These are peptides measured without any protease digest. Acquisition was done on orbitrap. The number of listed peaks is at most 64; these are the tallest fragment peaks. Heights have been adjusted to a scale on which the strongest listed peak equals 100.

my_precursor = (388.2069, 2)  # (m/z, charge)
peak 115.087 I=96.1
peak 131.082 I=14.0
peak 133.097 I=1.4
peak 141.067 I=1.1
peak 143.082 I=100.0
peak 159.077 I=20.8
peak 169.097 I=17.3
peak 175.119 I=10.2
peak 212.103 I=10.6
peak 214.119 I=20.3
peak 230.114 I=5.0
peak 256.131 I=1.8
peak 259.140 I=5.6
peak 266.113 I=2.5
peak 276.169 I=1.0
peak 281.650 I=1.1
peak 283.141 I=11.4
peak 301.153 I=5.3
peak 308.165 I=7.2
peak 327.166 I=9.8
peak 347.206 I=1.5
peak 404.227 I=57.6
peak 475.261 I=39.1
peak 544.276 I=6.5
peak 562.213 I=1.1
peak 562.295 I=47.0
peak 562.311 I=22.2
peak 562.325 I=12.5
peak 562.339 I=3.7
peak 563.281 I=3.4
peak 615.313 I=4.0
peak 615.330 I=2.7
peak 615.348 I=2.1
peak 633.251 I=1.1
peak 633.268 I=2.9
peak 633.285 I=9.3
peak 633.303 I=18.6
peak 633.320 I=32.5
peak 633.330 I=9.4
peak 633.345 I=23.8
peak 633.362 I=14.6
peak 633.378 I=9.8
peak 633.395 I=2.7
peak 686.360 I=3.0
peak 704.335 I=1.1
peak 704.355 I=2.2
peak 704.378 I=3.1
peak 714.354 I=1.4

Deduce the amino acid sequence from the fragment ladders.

Precursor neutral mass is 774.399 Da (m/z 388.2069, charge state 2+).

y series | from C-terminus | start H2O + H+ (19.018):
y1 175.119: +156.101 = R
y2 276.169: +101.050 = T
y3 347.206: +71.037 = A
y4 404.227: +57.021 = G
y5 475.261: +71.034 = A
y6 562.295: +87.034 = S
y7 633.330: +71.035 = A
y8 704.378: +71.048 = A
Going from the last y ion to the whole peptide (MH+): 71.03 = A

Reading from the N-terminal end, the b series starts at a proton (1.007):
b2 143.082: +142.075 = a mass that would fit A + A
b3 214.119: +71.037 = A
b4 301.153: +87.034 = S

The match is AAASAGATR (calculated mass 774.398 Da).

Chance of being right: 99%
Fragment assignments: 175.12 [y_1+], 276.17 [y_2+], 347.21 [y_3+], 404.23 [y_4+], 475.26 [y_5+], 562.30 [y_6+], 281.65 [y_6++], 633.33 [y_7+], 704.38 [y_8+], 143.08 [b_2+], 214.12 [b_3+], 301.15 [b_4+], 259.14 [y_2-NH3+], 544.28 [y_6-H2O+], 615.31 [y_7-H2O+], 308.17 [y_7-H2O++], 686.36 [y_8-H2O+], 283.14 [b_4-H2O+], 115.09 [a_2+], 131.08 [int(AS-CO)], 141.07 [int(AS-H2O)], 159.08 [int(AS)], 212.10 [int(AAS-H2O)], 230.11 [int(AAS)]